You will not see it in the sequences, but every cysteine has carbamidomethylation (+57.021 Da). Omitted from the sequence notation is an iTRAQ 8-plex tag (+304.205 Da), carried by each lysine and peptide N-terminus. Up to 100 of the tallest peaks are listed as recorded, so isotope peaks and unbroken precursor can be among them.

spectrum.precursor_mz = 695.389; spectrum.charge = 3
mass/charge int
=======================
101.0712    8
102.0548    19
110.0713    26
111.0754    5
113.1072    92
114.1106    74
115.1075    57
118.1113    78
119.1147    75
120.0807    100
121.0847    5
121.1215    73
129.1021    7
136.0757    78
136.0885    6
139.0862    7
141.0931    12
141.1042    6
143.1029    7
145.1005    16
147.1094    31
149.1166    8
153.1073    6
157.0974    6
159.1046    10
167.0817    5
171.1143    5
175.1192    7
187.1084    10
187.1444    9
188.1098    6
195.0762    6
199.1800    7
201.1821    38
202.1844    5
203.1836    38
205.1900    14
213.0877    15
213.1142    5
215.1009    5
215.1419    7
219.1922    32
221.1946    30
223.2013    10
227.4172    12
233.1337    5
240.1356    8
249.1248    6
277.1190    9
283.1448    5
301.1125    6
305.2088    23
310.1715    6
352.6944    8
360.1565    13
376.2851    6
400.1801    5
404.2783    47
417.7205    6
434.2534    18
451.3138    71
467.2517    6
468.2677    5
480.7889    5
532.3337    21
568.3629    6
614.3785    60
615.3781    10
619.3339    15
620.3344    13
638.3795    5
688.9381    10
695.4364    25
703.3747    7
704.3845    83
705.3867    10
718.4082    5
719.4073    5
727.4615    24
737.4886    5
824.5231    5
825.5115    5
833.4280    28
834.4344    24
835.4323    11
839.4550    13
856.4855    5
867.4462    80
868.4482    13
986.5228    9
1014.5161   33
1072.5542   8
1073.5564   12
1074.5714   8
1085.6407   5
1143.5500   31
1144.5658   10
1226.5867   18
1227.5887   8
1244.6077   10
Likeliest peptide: VQGDYFETLLYK
Conf.: 99%
Alternative assignments: n/a
PTMs: only the fixed ones
Elemental formula: C84[13C]14H150N20[15N]2O27
Calculated mass: 2083.1451 Da
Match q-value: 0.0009
Observed mass: 2083.145 Da
Residues the ladder does not order: G3-D4
Fragment annotation: 113.1072 (tag reporter), 704.3845 (b4), 867.4462 (b5), 118.1113 (tag reporter), 136.0757 (imm(Y)), 119.1147 (tag reporter), 114.1106 (tag reporter), 121.1215 (tag reporter), 451.3138 (y1), 614.3785 (y2), 115.1075 (tag reporter), 404.2783 (b1), 1014.5161 (b6), 1143.5500 (b7), 727.4615 (y3), 305.2088 (intact tag), 532.3337 (b2), 102.0548 (imm(E)), 1226.5867 (b8-H2O), 839.4550 (a5), 868.4482 (b5 13C), 615.3781 (y2 13C), 1244.6077 (b8), 705.3867 (b4 13C), 986.5228 (a6), 277.1190 (internal FE), 1227.5887 (b8-H2O 13C), 101.0712 (imm(Q)), 301.1125 (internal QGD), 376.2851 (a1)

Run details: The sample under study is from Capra hircus. Sample details: strain: Anhui white goat; material: ovary; itraq mix: prepubertal and pubertal ovaries. Enzymatic digestion was performed using trypsin. Spectra were acquired on Q Exactive HF.